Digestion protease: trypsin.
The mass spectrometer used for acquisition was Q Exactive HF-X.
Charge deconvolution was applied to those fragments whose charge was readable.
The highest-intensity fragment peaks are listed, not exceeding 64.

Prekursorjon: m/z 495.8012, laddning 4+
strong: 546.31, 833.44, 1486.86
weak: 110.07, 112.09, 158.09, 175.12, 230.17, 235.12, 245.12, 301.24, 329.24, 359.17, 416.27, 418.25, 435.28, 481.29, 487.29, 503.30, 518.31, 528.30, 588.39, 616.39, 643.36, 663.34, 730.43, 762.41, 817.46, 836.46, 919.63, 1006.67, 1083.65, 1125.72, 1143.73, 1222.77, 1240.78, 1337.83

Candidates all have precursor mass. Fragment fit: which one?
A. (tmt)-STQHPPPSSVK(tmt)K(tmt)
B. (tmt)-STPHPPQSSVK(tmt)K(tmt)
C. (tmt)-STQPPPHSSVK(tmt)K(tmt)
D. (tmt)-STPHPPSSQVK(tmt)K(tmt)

C. Matched b and y ion counts: 4 for A, 4 for B, 8 for C and 2 for D.

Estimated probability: 99%
Assigned peaks:
  919.63 y4
  1006.67 y5
  1143.73 y6
  1240.78 y7
  1337.83 y8
  418.25 b2
  546.31 b3
  643.36 b4
  1125.72 y6-H2O
  1222.77 y7-H2O
  528.30 b3-H2O
  518.31 a3
  110.07 immonium H
  230.17 tag ion